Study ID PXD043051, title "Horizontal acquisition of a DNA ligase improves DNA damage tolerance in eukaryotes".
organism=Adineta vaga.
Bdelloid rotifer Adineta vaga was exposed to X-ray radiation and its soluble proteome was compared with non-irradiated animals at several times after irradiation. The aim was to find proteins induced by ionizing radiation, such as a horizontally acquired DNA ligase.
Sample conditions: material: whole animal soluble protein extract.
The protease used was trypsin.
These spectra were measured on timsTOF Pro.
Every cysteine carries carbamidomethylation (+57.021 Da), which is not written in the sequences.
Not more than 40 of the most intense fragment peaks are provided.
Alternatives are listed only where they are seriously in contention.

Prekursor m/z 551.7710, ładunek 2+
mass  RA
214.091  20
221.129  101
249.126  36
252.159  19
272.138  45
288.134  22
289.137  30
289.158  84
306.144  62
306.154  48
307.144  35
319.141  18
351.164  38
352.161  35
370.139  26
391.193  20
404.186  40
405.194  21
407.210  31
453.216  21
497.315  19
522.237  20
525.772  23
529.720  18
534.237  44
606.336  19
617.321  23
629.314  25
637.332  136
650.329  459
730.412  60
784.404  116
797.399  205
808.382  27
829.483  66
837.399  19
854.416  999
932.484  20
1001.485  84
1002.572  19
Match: TFGFVFDNR, 0.99
Mods: none | Chemical formula: C52H71N13O14 | Calculated mass: 1101.5243 Da | Mass error: +2.8 ppm | Share of listed intensity explained: 70% | Measured neutral mass: 1101.527 Da | Order not fixed by the main ion series: V5-F6, N8-R9
Peaks accounted for:
289.158	y2
404.186	y3
650.329	y5
797.399	y6
854.416	y7
1001.485	y8
249.126	b2
306.144	b3
453.216	b4
272.138	y2-NH3
534.237	y4-NH3
837.399	y7-NH3
288.134	b3-H2O
221.129	a2